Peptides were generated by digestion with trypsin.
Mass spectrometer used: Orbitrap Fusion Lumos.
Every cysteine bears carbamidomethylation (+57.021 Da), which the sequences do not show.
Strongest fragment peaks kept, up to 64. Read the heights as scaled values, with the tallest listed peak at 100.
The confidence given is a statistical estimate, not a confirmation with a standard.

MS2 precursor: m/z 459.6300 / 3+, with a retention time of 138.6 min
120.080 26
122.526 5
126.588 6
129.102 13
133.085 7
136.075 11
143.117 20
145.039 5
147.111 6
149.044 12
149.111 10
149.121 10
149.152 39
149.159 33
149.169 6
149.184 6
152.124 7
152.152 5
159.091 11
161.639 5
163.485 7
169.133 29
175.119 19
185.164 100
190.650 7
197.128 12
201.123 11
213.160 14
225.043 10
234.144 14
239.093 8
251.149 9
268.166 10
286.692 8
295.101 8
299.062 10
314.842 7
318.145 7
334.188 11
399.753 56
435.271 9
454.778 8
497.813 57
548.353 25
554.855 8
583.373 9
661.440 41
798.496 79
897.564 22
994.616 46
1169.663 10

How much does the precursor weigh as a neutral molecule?
The expression (m/z − 1.00728) × 3 evaluates to 1375.868 Da.

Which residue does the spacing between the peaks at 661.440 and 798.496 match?
They sit 137.056 apart, and that matches histidine (H) (residue mass 137.059).

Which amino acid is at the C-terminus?
R (arginine).

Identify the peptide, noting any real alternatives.
LVGLPVHLLFLR (prob. 0.99)

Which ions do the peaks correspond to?
Imm-F: 120.080
internal-PV-CO: 169.133
y1: 175.119
a2: 185.164
internal-PV: 197.128
b2: 213.160
internal-HL: 251.149
internal-GLP: 268.166
internal-PVH: 334.188
y6²⁺: 399.753
y3: 435.271
y8²⁺: 497.813
y4: 548.353
y5: 661.440
y6: 798.496
y7: 897.564
y8: 994.616

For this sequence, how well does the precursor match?
From the calculated m/z, 459.6307, an error of -1.6 ppm follows.

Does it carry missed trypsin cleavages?
No site was missed.

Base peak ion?
m/z 185.164, ion a2, the first 2 residues (LV), charge 1+, minus CO.

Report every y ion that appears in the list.
y1, y3, y4, y5, y6, y7 and y8.